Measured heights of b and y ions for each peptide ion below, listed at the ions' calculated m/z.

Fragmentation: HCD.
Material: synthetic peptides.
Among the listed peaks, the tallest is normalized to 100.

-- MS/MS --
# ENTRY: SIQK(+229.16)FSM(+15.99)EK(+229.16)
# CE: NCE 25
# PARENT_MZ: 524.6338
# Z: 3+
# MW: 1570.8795
mz 201.123 intensity 47 [b_2]
mz 326.681 intensity 22 [y_3^2]
mz 329.182 intensity 22 [b_3]
mz 343.724 intensity 89 [b_4^2]
mz 370.197 intensity 39 [y_4^2]
mz 376.276 intensity 50 [y_1]
mz 417.258 intensity 28 [b_5^2]
mz 443.731 intensity 28 [y_5^2]
mz 460.774 intensity 25 [b_6^2]
mz 505.318 intensity 78 [y_2]
mz 534.292 intensity 8 [b_7^2]
mz 598.813 intensity 6 [b_8^2]
mz 622.360 intensity 94 [y_6^2]
mz 652.354 intensity 86 [y_3]
mz 686.389 intensity 92 [y_7^2]
mz 739.386 intensity 100 [y_4]
mz 833.508 intensity 22 [b_5]
mz 886.454 intensity 42 [y_5]
mz 920.540 intensity 6 [b_6]

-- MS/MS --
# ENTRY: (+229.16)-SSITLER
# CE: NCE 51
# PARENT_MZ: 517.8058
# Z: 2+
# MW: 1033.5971
mz 175.119 intensity 100 [y_1]
mz 304.162 intensity 8 [y_2]
mz 317.202 intensity 30 [b_1]
mz 404.234 intensity 92 [b_2]
mz 417.246 intensity 7 [y_3]
mz 517.318 intensity 52 [b_3]
mz 618.366 intensity 30 [b_4]
mz 631.377 intensity 3 [y_5]
mz 718.409 intensity 3 [y_6]
mz 731.450 intensity 2 [b_5]

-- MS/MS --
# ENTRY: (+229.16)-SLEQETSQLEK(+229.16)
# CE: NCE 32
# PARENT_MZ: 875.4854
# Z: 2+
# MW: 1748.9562
mz 317.202 intensity 54 [b_1]
mz 376.276 intensity 100 [y_1]
mz 430.286 intensity 37 [b_2]
mz 505.318 intensity 50 [y_2]
mz 559.329 intensity 76 [b_3]
mz 618.402 intensity 38 [y_3]
mz 687.387 intensity 40 [b_4]
mz 746.461 intensity 21 [y_4]
mz 816.430 intensity 55 [b_5]
mz 833.493 intensity 38 [y_5]
mz 917.478 intensity 33 [b_6]
mz 934.541 intensity 50 [y_6]
mz 1004.510 intensity 17 [b_7]
mz 1063.583 intensity 27 [y_7]
mz 1132.568 intensity 35 [b_8]
mz 1191.642 intensity 34 [y_8]
mz 1245.652 intensity 26 [b_9]
mz 1320.684 intensity 23 [y_9]
mz 1374.695 intensity 31 [b_10]
mz 1433.769 intensity 15 [y_10]

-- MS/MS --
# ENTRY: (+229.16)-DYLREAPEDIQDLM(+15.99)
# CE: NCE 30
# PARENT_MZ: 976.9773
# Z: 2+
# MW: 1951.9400
mz 166.053 intensity 14 [y_1]
mz 279.137 intensity 7 [y_2]
mz 345.197 intensity 11 [b_1]
mz 394.164 intensity 3 [y_3]
mz 508.260 intensity 2 [b_2]
mz 522.223 intensity 2 [y_4]
mz 602.314 intensity 5 [b_8^2]
mz 621.345 intensity 2 [b_3]
mz 635.307 intensity 1 [y_5]
mz 659.827 intensity 65 [b_9^2]
mz 716.370 intensity 8 [b_10^2]
mz 777.446 intensity 1 [b_4]
mz 780.399 intensity 15 [b_11^2]
mz 837.912 intensity 100 [b_12^2]
mz 894.454 intensity 22 [b_13^2]
mz 906.488 intensity 4 [b_5]
mz 1203.621 intensity 1 [b_8]
mz 1318.648 intensity 8 [b_9]
mz 1431.732 intensity 2 [b_10]
mz 1559.790 intensity 2 [b_11]
mz 1674.817 intensity 2 [b_12]

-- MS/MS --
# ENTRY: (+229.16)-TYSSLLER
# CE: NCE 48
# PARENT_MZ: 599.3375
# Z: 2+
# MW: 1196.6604
mz 175.119 intensity 100 [y_1]
mz 304.162 intensity 9 [y_2]
mz 331.218 intensity 30 [b_1]
mz 417.246 intensity 6 [y_3]
mz 494.281 intensity 17 [b_2]
mz 530.330 intensity 4 [y_4]
mz 581.313 intensity 35 [b_3]
mz 617.362 intensity 4 [y_5]
mz 668.345 intensity 51 [b_4]
mz 704.394 intensity 6 [y_6]
mz 781.429 intensity 11 [b_5]
mz 867.457 intensity 4 [y_7]